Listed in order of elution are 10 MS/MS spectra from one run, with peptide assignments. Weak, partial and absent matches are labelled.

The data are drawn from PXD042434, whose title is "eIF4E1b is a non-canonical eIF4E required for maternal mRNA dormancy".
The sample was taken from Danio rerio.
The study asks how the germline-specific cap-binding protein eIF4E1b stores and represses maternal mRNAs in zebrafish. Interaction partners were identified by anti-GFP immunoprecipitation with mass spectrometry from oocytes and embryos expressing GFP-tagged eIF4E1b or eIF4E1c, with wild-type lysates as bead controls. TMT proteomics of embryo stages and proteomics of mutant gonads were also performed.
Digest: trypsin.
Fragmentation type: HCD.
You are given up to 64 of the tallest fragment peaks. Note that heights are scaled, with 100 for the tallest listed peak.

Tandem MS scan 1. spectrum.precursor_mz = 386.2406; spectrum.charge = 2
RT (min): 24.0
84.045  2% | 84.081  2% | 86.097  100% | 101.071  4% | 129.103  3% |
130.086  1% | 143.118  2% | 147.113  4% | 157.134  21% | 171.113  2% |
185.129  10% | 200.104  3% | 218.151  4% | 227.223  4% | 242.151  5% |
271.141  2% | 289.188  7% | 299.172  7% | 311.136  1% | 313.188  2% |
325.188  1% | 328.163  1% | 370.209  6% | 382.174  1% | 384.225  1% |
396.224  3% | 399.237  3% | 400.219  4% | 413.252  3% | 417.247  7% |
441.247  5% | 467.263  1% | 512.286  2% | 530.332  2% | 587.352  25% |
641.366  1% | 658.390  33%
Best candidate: IQLQAAK (probable, 95%)
Modifications: none | Theoretical neutral mass: 770.4650 Da | Bonds covered: 6 of 6 | Source protein: Serine/threonine-protein kinase (pim3, E7FB10) | Measured neutral mass: 770.467 Da | Order not fixed by the main ion series: none
Interpreted peaks:
| m/z | ion |
|---|---|
| 147.113 | y1 |
| 218.151 | y2 |
| 289.188 | y3 |
| 417.247 | y4 |
| 530.332 | y5 |
| 658.390 | y6 |
| 242.151 | b2 |
| 129.103 | y1-H2O |
| 130.086 | y1-NH3 |
| 399.237 | y4-H2O |
| 400.219 | y4-NH3 |
| 641.366 | y6-NH3 |
| 200.104 | internal QA |
| 271.141 | internal QAA |
| 313.188 | internal LQA |
| 370.209 | internal QLQ |
| 384.225 | internal LQAA |
| 441.247 | internal QLQA |
| 84.045 | Imm-Q-NH3 |
| 84.081 | Imm-K-NH3 |
| 86.097 | Imm-L/I |
| 101.071 | Imm-Q |

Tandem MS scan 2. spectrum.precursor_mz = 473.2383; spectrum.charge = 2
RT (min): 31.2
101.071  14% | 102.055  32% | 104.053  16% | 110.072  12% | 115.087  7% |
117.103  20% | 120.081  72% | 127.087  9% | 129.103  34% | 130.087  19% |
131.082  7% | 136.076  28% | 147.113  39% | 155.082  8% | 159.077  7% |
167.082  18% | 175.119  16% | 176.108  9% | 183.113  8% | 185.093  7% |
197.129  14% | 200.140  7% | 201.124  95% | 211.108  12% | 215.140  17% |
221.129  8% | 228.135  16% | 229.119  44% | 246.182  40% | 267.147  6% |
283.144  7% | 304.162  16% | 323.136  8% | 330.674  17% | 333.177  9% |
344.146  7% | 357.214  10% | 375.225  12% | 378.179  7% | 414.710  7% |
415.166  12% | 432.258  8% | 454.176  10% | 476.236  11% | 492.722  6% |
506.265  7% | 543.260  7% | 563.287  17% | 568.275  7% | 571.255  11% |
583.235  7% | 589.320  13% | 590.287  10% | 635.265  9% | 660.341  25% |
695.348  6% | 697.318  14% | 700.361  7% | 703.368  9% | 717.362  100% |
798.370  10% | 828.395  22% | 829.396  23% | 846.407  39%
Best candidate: VEGPGMEVK (confident, 99%)
Modifications: none | Theoretical neutral mass: 944.4637 Da | Bonds covered: 8 of 8 | Source protein: AHNAK nucleoprotein (ahnak, F1QZ50) | Measured neutral mass: 944.462 Da | Order not fixed by the main ion series: none
Interpreted peaks:
| m/z | ion |
|---|---|
| 147.113 | y1 |
| 246.182 | y2 |
| 375.225 | y3 |
| 506.265 | y4 |
| 563.287 | y5 |
| 660.341 | y6 |
| 330.674 | y6++ |
| 717.362 | y7 |
| 846.407 | y8 |
| 229.119 | b2 |
| 571.255 | b6 |
| 129.103 | y1-H2O |
| 130.087 | y1-NH3 |
| 357.214 | y3-H2O |
| 828.395 | y8-H2O |
| 211.108 | b2-H2O |
| 201.124 | a2 |
| 543.260 | a6 |
| 127.087 | internal GP-CO |
| 155.082 | internal GP |
| 415.166 | internal PGME |
| 102.055 | Imm-E |
| 104.053 | Imm-M |
| 829.396 | y8-H2O 13C |

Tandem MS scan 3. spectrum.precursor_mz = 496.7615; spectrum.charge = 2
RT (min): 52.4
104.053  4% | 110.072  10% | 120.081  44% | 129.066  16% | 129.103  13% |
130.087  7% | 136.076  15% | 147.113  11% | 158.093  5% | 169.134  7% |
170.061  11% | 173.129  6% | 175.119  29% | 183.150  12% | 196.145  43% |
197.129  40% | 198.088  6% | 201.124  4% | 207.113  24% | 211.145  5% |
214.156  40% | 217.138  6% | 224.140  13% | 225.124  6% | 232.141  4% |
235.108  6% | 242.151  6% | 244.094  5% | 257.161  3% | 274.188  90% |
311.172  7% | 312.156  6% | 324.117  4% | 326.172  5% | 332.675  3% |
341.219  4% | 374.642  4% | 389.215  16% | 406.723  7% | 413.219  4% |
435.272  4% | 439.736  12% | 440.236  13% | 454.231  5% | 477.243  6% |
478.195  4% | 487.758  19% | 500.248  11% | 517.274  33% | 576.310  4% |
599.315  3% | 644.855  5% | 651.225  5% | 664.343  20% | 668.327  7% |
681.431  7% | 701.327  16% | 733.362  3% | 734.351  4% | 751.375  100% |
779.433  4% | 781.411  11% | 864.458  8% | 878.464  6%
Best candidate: QISFQDVR (confident, 99%)
Modifications: none | Theoretical neutral mass: 991.5087 Da | Bonds covered: 7 of 7 | Source protein: KH domain containing RNA-binding protein FMR1 (fmr1, Q9DF20) | Measured neutral mass: 991.508 Da | Order not fixed by the main ion series: none
Interpreted peaks:
| m/z | ion |
|---|---|
| 175.119 | y1 |
| 274.188 | y2 |
| 389.215 | y3 |
| 517.274 | y4 |
| 664.343 | y5 |
| 332.675 | y5++ |
| 751.375 | y6 |
| 864.458 | y7 |
| 242.151 | b2 |
| 158.093 | y1-NH3 |
| 257.161 | y2-NH3 |
| 500.248 | y4-NH3 |
| 733.362 | y6-H2O |
| 734.351 | y6-NH3 |
| 224.140 | b2-H2O |
| 225.124 | b2-NH3 |
| 311.172 | b3-H2O |
| 312.156 | b3-NH3 |
| 701.327 | b6-H2O |
| 214.156 | a2 |
| 487.758 | precursor-H2O++ |
| 173.129 | internal IS-CO |
| 201.124 | internal IS |
| 207.113 | internal SF-CO |
| 235.108 | internal SF |
| 244.094 | internal QD |
| 478.195 | internal SFQD |
| 120.081 | Imm-F |

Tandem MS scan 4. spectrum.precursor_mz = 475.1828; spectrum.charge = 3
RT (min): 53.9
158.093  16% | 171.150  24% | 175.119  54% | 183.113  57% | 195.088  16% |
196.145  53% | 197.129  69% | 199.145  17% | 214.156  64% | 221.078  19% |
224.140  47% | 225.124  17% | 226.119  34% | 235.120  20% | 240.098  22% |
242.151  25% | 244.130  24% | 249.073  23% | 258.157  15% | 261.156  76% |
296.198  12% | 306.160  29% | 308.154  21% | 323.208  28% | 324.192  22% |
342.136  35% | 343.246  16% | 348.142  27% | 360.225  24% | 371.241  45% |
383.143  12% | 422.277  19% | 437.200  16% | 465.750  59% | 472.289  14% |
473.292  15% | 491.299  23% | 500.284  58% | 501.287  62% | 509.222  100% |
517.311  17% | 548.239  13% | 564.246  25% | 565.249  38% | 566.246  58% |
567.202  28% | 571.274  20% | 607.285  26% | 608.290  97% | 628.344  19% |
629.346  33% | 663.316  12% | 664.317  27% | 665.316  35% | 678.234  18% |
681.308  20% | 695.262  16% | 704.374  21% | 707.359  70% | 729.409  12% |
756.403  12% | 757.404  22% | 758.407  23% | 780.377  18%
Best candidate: unidentified
Measured neutral mass: 1422.527 Da

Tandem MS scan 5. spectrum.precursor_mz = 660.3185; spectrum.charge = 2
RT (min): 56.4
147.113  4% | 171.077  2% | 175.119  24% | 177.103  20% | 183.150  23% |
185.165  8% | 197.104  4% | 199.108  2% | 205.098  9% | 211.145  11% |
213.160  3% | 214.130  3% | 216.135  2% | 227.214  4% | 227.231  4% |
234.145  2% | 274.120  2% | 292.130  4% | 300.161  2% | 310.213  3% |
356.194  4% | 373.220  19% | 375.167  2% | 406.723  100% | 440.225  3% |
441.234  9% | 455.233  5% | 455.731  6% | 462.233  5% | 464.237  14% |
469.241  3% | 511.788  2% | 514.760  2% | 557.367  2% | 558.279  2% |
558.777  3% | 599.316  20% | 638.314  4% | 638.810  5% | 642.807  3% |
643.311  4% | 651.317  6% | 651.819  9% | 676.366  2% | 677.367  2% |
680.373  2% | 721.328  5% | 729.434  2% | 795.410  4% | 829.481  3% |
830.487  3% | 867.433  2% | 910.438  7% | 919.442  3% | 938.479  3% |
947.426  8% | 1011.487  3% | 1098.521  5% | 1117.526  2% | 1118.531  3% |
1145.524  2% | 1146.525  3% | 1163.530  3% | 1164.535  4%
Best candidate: no confident match
Measured neutral mass: 1318.622 Da

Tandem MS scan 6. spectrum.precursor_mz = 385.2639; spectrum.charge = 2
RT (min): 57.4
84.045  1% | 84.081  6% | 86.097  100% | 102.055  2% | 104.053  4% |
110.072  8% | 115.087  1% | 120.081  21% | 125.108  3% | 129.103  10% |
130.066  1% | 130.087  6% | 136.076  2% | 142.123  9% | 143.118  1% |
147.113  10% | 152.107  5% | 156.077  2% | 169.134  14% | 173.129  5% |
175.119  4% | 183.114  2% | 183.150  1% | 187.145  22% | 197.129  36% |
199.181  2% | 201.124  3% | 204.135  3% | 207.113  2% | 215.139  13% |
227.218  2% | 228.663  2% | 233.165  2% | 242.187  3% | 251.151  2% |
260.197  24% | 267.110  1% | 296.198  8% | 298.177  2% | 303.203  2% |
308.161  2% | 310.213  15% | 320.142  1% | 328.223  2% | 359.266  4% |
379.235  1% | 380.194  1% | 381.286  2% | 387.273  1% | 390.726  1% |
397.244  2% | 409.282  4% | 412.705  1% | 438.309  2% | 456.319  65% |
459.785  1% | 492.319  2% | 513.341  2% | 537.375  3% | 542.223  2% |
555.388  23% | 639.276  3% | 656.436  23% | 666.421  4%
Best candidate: LTVPVLK (probable, 95%)
Modifications: none | Theoretical neutral mass: 768.5109 Da | Bonds covered: 6 of 6 | Source protein: X-ray repair cross-complementing protein 6 isoform X1 (xrcc6, A0AC58GUY6) | Measured neutral mass: 768.513 Da | Order not fixed by the main ion series: none
Interpreted peaks:
| m/z | ion |
|---|---|
| 147.113 | y1 |
| 260.197 | y2 |
| 359.266 | y3 |
| 456.319 | y4 |
| 228.663 | y4++ |
| 555.388 | y5 |
| 656.436 | y6 |
| 215.139 | b2 |
| 129.103 | y1-H2O |
| 130.087 | y1-NH3 |
| 242.187 | y2-H2O |
| 438.309 | y4-H2O |
| 197.129 | b2-H2O |
| 296.198 | b3-H2O |
| 492.319 | b5-H2O |
| 187.145 | a2 |
| 173.129 | internal TV-CO |
| 183.114 | internal TV-H2O |
| 201.124 | internal TV |
| 298.177 | internal TVP |
| 310.213 | internal PVL |
| 397.244 | internal TVPV |
| 409.282 | internal VPVL |
| 84.081 | Imm-K-NH3 |
| 86.097 | Imm-L/I |

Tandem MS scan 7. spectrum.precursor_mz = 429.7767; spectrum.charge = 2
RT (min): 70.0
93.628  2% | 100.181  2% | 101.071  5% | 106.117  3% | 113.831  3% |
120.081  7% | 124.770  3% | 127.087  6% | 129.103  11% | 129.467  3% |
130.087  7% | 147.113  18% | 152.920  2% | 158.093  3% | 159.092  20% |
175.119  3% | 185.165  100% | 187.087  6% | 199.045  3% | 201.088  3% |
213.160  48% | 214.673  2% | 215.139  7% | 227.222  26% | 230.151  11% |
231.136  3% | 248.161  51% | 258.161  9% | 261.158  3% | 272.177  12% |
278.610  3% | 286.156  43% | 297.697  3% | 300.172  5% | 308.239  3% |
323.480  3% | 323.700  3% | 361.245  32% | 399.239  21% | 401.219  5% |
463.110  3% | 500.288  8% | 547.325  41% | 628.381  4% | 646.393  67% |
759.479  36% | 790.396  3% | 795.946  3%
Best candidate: VLVWITK (confident, 98%)
Modifications: none | Theoretical neutral mass: 857.5375 Da | Bonds covered: 6 of 6 | Source protein: Very low-density lipoprotein receptor (lrp13a, A0AB32TH74) | Measured neutral mass: 857.539 Da | Order not fixed by the main ion series: none
Interpreted peaks:
| m/z | ion |
|---|---|
| 147.113 | y1 |
| 248.161 | y2 |
| 361.245 | y3 |
| 547.325 | y4 |
| 646.393 | y5 |
| 323.700 | y5++ |
| 759.479 | y6 |
| 213.160 | b2 |
| 129.103 | y1-H2O |
| 130.087 | y1-NH3 |
| 230.151 | y2-H2O |
| 231.136 | y2-NH3 |
| 628.381 | y5-H2O |
| 185.165 | a2 |
| 215.139 | internal IT |
| 258.161 | internal VW-CO |
| 272.177 | internal WI-CO |
| 286.156 | internal VW |
| 300.172 | internal WI |
| 399.239 | internal LVW |
| 401.219 | internal WIT |
| 500.288 | internal VWIT |
| 159.092 | Imm-W |

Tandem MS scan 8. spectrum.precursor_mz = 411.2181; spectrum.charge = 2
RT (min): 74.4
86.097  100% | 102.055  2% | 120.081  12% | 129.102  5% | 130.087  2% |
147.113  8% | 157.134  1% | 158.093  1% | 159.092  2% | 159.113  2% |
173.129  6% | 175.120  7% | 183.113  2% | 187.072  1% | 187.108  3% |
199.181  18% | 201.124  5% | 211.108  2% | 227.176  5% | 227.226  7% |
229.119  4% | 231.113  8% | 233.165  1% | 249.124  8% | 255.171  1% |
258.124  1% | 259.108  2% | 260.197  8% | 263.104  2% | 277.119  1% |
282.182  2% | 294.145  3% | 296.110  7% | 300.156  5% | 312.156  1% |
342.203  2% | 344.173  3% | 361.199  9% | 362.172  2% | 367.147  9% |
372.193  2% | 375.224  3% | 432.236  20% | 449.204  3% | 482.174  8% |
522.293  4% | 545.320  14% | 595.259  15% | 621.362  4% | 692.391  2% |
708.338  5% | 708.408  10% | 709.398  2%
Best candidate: LLLDAC[+45.9877]K (possible, 45%) / LLIDAC[+45.9877]K (possible, 45%)
I/L variants: identical fragment masses.
Measured neutral mass: 820.422 Da
Interpreted peaks (top candidate):
| m/z | ion |
|---|---|
| 147.113 | y1 |
| 296.110 | y2 |
| 367.147 | y3 |
| 482.174 | y4 |
| 595.259 | y5 |
| 708.338 | y6 |
| 227.176 | b2 |
| 129.102 | y1-H2O |
| 130.087 | y1-NH3 |
| 199.181 | a2 |
| 187.072 | internal DA |
| 201.124 | internal LD-CO |
| 229.119 | internal LD |
| 300.156 | internal LDA |
| 342.203 | internal LLD |
| 86.097 | Imm-L/I |

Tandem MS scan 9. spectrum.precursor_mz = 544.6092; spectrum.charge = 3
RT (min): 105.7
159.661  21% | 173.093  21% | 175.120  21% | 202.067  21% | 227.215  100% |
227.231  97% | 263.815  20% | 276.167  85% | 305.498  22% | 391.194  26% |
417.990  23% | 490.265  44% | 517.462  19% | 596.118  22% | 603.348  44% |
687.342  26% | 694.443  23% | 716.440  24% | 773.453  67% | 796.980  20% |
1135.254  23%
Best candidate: AESDEDLVGLLVDTR (confident, 99%)
Modifications: none | Theoretical neutral mass: 1630.8050 Da | Bonds covered: 7 of 14 | Source protein: Cation-independent mannose 6-phosphate receptor (igf2r, Q2TTK0) | Measured neutral mass: 1630.806 Da | Order not fixed by the main ion series: A1-V8
Interpreted peaks:
| m/z | ion |
|---|---|
| 175.120 | y1 |
| 276.167 | y2 |
| 391.194 | y3 |
| 490.265 | y4 |
| 603.348 | y5 |
| 716.440 | y6 |
| 773.453 | y7 |
| 173.093 | a2 |

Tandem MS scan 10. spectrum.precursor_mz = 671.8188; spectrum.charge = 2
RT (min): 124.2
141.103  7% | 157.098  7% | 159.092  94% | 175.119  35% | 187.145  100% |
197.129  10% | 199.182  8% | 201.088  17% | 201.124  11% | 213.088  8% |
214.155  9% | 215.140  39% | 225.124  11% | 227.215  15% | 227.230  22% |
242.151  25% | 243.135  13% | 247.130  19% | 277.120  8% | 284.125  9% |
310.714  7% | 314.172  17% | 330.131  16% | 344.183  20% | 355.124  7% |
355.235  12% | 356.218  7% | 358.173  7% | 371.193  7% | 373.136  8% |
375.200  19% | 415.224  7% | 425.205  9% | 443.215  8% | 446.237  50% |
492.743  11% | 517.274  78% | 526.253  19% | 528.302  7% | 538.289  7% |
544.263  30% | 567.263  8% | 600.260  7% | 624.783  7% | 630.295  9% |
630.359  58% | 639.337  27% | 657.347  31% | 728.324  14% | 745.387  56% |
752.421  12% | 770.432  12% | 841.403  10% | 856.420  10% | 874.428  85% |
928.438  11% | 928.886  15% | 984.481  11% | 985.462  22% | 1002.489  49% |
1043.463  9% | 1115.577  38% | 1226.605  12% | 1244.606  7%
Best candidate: unidentified
Measured neutral mass: 1341.623 Da
Several fragments fit a peptide of similar m/z: TLEAELLQLQEDLAAAER (3+), giving y1 175.119, b2 215.140, b3 344.183, y3 375.200, y4 446.237, y5 517.274, b5 544.263, y6 630.359, b6 657.347, y7 745.387, b7 770.432, y8 874.428, y9 1002.489, y10 1115.577